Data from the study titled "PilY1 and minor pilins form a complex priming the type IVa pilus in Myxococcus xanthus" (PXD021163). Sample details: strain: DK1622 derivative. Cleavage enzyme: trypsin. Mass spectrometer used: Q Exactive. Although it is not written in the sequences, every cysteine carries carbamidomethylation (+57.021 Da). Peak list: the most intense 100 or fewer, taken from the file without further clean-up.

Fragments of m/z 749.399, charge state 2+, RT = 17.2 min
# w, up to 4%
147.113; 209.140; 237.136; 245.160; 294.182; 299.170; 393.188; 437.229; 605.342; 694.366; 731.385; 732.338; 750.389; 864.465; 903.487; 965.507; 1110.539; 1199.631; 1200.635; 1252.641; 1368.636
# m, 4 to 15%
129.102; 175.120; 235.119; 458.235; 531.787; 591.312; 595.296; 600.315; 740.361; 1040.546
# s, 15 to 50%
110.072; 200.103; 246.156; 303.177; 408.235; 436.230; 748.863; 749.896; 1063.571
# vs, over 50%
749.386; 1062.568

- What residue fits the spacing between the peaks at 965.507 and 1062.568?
  A gap of 97.061 fits proline (P), residue mass 97.053.

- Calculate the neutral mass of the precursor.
  1496.783 Da, obtained as 2 × (m/z − 1.00728).

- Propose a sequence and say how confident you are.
  AQVHPTAVVHPDAR
Match confidence: 99%

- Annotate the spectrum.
  175.120: y1, 246.156: y2, 458.235: y4, 595.296: y5, 694.366: y6, 864.465: y8, 965.507: y9, 1062.568: y10, 531.787: y10++, 1199.631: y11, 600.315: y11++, 200.103: b2, 299.170: b3, 436.230: b4, 903.487: b9, 1040.546: b10, 1252.641: b12, 591.312: y11-H2O++, 408.235: a4, 209.140: int VH-CO, 235.119: int HP, 237.136: int VH, 605.342: int PTAVVH, 110.072: H immonium, 1063.571: y10 isotope, 1200.635: y11 isotope

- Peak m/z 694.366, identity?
  Peak at m/z 694.366, assigned y6: the last 6 residues (VHPDAR), charge 1+.

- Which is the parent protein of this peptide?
  Acyl-[acyl-carrier-protein]--UDP-N-acetylglucosamine O-acyltransferase (lpxA, Q1D387), residues 2 to 15.